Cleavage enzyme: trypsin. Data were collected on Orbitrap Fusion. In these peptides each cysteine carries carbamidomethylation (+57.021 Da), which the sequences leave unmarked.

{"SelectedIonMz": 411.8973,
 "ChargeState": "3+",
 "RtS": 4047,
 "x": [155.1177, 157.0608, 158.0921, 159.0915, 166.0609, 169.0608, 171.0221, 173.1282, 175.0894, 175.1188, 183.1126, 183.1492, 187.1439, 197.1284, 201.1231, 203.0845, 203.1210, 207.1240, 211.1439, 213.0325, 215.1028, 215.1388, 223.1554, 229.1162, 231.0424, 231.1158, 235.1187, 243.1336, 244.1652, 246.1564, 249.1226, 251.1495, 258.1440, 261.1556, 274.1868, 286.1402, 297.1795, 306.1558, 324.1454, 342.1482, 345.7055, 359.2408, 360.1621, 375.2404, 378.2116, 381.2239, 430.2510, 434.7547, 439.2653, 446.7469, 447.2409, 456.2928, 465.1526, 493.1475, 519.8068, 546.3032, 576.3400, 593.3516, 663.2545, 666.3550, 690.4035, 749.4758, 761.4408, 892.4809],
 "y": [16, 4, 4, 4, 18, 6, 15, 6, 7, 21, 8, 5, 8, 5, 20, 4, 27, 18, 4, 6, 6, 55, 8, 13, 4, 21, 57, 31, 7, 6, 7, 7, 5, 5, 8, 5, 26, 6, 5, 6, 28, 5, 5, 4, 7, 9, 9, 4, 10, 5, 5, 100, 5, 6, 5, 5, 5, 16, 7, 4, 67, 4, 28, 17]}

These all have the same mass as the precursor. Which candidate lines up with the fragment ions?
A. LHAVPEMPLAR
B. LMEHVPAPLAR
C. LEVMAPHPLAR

Option C.

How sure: 0.99
Peaks accounted for:
| m/z | ion |
|---|---|
| 456.2928 | y(4) |
| 690.4035 | y(6) |
| 235.1187 | PH internal |
| 215.1388 | a(2) |
| 243.1336 | b(2) |
| 761.4408 | y(7) |
| 345.7055 | y(6)++ |
| 203.1210 | VM-CO internal |
| 297.1795 | y(5)++ |
| 231.1158 | VM internal |
| 175.1188 | y(1) |
| 201.1231 | EV-CO internal |
| 207.1240 | PH-CO internal |
| 892.4809 | y(8) |
| 593.3516 | y(5) |
| 229.1162 | EV internal |
| 439.2653 | y(4)-NH3 |
| 381.2239 | y(7)++ |
| 175.0894 | MA-CO internal |
| 246.1564 | y(2) |
| 306.1558 | APH internal |
| 359.2408 | y(3) |
| 446.7469 | y(8)++ |
| 183.1492 | PL-CO internal |
| 211.1439 | PL internal |
| 158.0921 | y(1)-NH3 |
| 203.0845 | MA internal |